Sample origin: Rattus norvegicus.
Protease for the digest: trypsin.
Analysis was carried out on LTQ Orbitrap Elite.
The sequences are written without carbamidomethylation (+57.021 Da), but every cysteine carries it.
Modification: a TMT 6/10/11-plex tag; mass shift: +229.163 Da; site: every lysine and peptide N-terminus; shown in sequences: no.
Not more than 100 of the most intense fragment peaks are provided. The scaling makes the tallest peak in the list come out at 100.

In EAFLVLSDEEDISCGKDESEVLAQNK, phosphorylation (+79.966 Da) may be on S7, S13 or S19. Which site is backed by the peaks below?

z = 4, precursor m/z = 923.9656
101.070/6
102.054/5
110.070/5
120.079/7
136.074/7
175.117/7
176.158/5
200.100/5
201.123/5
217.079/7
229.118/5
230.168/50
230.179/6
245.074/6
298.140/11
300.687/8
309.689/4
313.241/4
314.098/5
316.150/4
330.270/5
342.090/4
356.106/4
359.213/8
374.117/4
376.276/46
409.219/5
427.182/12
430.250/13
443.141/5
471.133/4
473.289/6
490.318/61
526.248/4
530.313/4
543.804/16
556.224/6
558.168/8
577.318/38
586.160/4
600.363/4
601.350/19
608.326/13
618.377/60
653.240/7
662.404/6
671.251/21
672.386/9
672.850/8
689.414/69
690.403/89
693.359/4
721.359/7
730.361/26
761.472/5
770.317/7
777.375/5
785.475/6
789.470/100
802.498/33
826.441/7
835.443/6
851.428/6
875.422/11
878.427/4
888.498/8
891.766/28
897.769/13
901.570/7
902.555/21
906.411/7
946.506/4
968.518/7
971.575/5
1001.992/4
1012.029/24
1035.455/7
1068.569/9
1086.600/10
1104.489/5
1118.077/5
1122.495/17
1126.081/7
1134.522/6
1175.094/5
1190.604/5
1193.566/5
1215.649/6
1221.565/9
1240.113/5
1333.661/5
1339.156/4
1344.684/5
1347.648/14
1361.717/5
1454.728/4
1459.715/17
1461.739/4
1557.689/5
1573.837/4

The ion evidence from y19(3+) at 875.422, y14(2+) at 1012.029 and y15(2+) at 1068.569 matches a modified S7 and not a modification on S13. Checked against y19(3+) at 875.422, y14(2+) at 1012.029 and y15(2+) at 1068.569: S7 fits, no fit for S19. S7 carries the modification: EAFLVLS[Phospho]DEEDISCGKDESEVLAQNK.

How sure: 99%
Labelled peaks:
| m/z | ion |
|---|---|
| 101.070 | immonium Q |
| 102.054 | immonium E |
| 120.079 | immonium F |
| 201.123 | internal-IS |
| 229.118 | internal-DI |
| 298.140 | internal-DIS-18 |
| 309.689 | y3(2+) |
| 316.150 | internal-DIS |
| 356.106 | internal-DEE-18 |
| 359.213 | b1 |
| 374.117 | internal-DEE |
| 376.276 | y1 |
| 430.250 | b2 |
| 473.289 | y2-17 |
| 490.318 | y2 |
| 530.313 | internal-GKD |
| 577.318 | b3 |
| 600.363 | y3-18 |
| 601.350 | y3-17 |
| 618.377 | y3 |
| 662.404 | a4 |
| 672.386 | b4-18 |
| 672.850 | y10-17(2+) |
| 689.414 | y4 |
| 690.403 | b4 |
| 761.472 | a5 |
| 785.475 | y5-17 |
| 789.470 | b5 |
| 802.498 | y5 |
| 875.422 | y19(3+) |
| 888.498 | y12(2+) |
| 901.570 | y6 |
| 902.555 | b6 |
| 968.518 | y13(2+) |
| 971.575 | b7-98 |
| 1012.029 | y14(2+) |
| 1068.569 | y15(2+) |
| 1086.600 | b8-98 |
| 1126.081 | y16(2+) |
| 1175.094 | b17-98(2+) |
| 1190.604 | y17(2+) |
| 1215.649 | b9-98 |
| 1344.684 | b10-98 |
| 1347.648 | b20-98(2+) |
| 1361.717 | y10 |
| 1459.715 | b11-98 |
| 1557.689 | b11 |